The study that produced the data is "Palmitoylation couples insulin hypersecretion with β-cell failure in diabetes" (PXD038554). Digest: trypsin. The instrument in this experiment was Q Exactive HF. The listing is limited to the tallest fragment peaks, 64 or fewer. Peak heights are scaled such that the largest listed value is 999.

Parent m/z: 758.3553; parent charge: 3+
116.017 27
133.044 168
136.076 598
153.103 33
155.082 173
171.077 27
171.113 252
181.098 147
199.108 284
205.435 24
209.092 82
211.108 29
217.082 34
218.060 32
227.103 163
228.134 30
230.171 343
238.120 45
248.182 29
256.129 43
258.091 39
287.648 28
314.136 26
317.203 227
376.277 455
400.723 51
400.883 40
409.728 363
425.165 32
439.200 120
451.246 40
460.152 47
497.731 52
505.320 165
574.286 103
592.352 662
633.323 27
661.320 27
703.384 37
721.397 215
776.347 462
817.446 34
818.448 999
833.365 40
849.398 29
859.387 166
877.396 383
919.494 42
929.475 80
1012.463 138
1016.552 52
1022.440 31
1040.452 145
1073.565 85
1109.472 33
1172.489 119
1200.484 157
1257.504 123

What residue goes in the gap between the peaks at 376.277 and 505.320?
The spacing comes out at 129.043. That corresponds to glutamate (E), residue mass 129.043.

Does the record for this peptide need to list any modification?
Reportable modification: yes; a TMT 6/10/11-plex tag on the N-terminus, carbamidomethylation on C3, carbamidomethylation on C8 and a TMT 6/10/11-plex tag on K16.

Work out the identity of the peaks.
376.277 [y1+ +K[TMT6plex]] | 505.320 [y2+ +E] | 592.352 [y3+ +S] | 721.397 [y4+ +E] | 818.448 [y5+ +P] | 409.728 [y5++] | 919.494 [y6+ +T] | 1016.552 [y7+ +P] | 1073.565 [y8+ +G] | 317.203 [b1+ +[TMT6plex]-S] | 574.286 [b3+ +PC[Carbamidomethyl]] | 661.320 [b4+ +S] | 776.347 [b5+ +D] | 877.396 [b6+ +T] | 1040.452 [b7+ +Y] | 1200.484 [b8+ +C[Carbamidomethyl]] | 1257.504 [b9+ +G] | 703.384 [y4-H2O+] | 400.723 [y5-H2O++] | 451.246 [y6-H2O++] | 859.387 [b6-H2O+] | 1022.440 [b7-H2O+] | 633.323 [a4+] | 849.398 [a6+] | 1012.463 [a7+] | 1172.489 [a8+] | 155.082 [GP internal] | 171.113 [PT-CO internal] | 181.098 [PT-H2O internal] | 199.108 [PT internal] | 209.092 [PE-H2O internal] | 217.082 [DT internal] | 218.060 [C[Carbamidomethyl]G internal] | 227.103 [PE internal] | 238.120 [GPT-H2O internal] | 256.129 [GPT internal] | 258.091 [PC[Carbamidomethyl] internal] | 314.136 [PES internal] | 460.152 [PC[Carbamidomethyl]SD internal] | 133.044 [C(cam) immonium] | 136.076 [Y immonium] | 230.171 [tag ion]

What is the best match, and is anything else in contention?
[TMT6plex]-SPC[Carbamidomethyl]SDTYC[Carbamidomethyl]GPTPESEK[TMT6plex] - near certain, 99%

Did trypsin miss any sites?
None.